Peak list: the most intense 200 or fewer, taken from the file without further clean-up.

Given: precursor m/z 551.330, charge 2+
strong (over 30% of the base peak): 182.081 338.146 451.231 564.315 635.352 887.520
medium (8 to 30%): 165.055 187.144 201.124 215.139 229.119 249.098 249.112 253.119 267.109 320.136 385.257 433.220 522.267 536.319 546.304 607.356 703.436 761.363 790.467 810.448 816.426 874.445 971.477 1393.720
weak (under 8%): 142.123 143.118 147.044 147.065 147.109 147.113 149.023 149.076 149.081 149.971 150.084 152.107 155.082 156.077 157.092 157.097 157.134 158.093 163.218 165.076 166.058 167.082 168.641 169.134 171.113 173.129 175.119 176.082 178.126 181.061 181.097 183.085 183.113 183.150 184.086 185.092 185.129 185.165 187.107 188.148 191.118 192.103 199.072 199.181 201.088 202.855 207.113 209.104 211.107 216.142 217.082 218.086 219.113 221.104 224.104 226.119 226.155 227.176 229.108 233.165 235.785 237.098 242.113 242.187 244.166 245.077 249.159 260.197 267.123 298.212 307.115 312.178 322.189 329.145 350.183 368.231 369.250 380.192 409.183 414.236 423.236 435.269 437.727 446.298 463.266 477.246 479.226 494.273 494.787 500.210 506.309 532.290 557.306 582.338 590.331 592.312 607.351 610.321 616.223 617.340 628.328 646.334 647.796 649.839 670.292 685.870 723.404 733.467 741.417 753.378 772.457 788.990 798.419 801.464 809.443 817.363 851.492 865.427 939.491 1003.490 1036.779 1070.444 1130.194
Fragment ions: [(147.11, "y1"), (187.14, "a2"), (188.15, "a2 isotope"), (215.14, "b2"), (216.14, "b2 isotope"), (242.19, "y2-H2O"), (260.20, "y2"), (446.30, "y4"), (494.79, "y10++"), (703.44, "y7"), (772.46, "y8-H2O"), (790.47, "y8"), (887.52, "y9")]
Assignment: LTPSGSISVIK
Match probability: 0.99
Molecular formula: C49H88N12O16; Calculated mass: 1100.6441 Da; Cleavages seen: 7 of 10; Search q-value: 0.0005; Protein match: Inositol hexakisphosphate and diphosphoinositol-pentakisphosphate kinase 2 (Ppip5k2, Q6ZQB6); Organism: Mus musculus; Measured neutral mass: 1100.645 Da; Residues the ladder does not order: G5-I7, S8-V9

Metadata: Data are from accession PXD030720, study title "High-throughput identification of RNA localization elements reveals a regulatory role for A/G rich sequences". Source species: Mus musculus. Sample details: material: RNA pull-down eluate from differentiated neuronal cell lysate; extract: desthiobiotinylated RNA affinity purification. The proteins underwent trypsin digestion. Instrument used: Q Exactive HF. These are deconvoluted peaks, so an ion of higher charge, the precursor included, can appear at its 1+ m/z.